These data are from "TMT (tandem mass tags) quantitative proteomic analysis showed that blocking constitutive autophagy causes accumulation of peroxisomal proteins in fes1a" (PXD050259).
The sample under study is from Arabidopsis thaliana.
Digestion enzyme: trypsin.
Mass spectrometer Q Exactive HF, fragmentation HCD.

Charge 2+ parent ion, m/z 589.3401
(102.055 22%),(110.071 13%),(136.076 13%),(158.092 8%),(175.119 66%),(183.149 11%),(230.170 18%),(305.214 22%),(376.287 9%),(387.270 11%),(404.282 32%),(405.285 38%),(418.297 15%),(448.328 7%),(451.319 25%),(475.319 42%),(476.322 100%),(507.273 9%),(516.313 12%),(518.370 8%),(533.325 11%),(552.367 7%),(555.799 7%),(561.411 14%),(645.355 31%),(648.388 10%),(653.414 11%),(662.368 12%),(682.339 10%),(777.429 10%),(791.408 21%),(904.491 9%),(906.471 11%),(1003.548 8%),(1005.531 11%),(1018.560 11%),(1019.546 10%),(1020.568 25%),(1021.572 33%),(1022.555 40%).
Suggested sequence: [+304.2071]-IDEELVR (confidence 99%)
Mods: a TMTpro tag on the N-terminus | Precursor error: -1.6 ppm | Matched intensity: 31% | Bond coverage: 6 of 6 | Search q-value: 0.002 | Precursor neutral mass: 1176.666 Da | Residues the ladder does not order: none
Assignments:
ion	m/z
imm(E)	102.055
y1-17	158.092
y1	175.119
intact tag	305.214
y3	387.270
b1	418.297
y4	516.313
b2	533.325
y5	645.355
b3	662.368
b4	791.408
b5	904.491